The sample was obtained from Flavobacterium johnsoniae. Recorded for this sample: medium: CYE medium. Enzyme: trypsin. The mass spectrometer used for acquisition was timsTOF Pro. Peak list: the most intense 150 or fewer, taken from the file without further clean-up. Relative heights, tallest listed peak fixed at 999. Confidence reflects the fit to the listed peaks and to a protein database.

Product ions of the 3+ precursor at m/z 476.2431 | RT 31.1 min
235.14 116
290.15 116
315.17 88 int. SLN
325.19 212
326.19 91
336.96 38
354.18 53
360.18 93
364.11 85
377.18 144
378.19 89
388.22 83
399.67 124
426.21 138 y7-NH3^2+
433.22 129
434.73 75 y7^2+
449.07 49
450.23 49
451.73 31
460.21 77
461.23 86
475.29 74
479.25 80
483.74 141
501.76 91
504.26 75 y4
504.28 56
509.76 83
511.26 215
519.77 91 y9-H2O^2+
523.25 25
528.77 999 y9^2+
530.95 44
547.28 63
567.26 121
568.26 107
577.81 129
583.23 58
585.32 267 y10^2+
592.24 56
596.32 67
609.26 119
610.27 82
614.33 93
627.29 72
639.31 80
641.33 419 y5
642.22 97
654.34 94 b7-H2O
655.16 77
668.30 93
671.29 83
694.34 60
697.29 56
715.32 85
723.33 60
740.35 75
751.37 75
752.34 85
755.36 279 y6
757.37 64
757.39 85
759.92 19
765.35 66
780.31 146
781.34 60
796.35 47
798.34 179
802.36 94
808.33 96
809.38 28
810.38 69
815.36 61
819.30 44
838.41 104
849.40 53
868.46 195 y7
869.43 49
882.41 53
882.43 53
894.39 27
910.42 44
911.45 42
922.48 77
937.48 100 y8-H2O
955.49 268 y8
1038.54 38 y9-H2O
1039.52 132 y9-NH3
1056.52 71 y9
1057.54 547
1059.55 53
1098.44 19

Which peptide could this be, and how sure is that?
EGAITSLNHDEIK
Match confidence: firm
Alternatives: none

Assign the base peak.
The peak at m/z 528.77 is y9^2+: the last 9 residues (TSLNHDEIK), charge 2+.

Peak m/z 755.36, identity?
The signal at m/z 755.36 corresponds to y6, namely the last 6 residues (NHDEIK), charge 1+.